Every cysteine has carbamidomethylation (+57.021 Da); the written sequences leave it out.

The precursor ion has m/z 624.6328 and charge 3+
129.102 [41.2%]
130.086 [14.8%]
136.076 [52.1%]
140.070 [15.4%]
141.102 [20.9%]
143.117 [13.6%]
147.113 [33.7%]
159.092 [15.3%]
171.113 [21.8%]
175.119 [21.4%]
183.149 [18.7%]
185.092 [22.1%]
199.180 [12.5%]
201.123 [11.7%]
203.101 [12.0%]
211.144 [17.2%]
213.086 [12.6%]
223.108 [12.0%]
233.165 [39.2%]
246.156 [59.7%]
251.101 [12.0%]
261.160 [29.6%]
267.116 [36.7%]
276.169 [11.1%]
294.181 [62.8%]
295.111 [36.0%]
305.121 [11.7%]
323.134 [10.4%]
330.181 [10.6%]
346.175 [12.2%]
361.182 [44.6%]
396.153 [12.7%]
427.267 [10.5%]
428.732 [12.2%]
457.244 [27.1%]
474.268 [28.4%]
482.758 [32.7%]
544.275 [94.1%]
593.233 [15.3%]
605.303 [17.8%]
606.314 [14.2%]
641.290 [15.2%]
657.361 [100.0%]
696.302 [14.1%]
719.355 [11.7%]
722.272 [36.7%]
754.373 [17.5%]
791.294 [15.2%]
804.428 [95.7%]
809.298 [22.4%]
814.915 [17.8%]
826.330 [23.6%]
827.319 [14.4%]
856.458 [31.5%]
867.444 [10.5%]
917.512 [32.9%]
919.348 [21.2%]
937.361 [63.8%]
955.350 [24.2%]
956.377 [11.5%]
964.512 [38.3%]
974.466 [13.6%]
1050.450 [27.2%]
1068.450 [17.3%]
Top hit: ETQDHESQLFLSYFK - high
Calculated mass: 1870.8737 Da
Share of listed intensity explained: 53%
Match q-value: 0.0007
Protein: Gelsolin-like domain-containing protein (PSYICH_LOCUS4368, A0A9P0G7W8)
Organism: Psylliodes chrysocephalus
Order not fixed by the main ion series: E1-S7
Fragment matches: 129.102 = y1-H2O; 130.086 = y1-NH3; 136.076 = immonium Y; 147.113 = y1; 201.123 = internal LS; 203.101 = a2; 213.086 = b2-H2O; 223.108 = internal SY-CO; 233.165 = internal LF-CO; 251.101 = internal SY; 261.160 = internal LF; 276.169 = y2-H2O; 294.181 = y2; 457.244 = y3; 544.275 = y4; 593.233 = b5-H2O; 657.361 = y5; 722.272 = b6-H2O; 804.428 = y6; 809.298 = b7-H2O; 827.319 = b7; 917.512 = y7; 937.361 = b8-H2O; 1050.450 = b9-H2O; 1068.450 = b9

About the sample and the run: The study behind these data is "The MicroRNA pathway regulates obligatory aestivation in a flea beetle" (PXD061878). This sample is of Psylliodes chrysocephalus origin. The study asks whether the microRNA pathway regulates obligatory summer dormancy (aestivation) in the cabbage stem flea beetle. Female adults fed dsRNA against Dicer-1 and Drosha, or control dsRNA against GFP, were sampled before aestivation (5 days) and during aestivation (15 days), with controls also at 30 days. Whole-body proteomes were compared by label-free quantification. Experimental condition: material: whole body, adult females (pool of 4). Proteins were digested with trypsin. MS2 spectra: HCD, acquired on Q Exactive.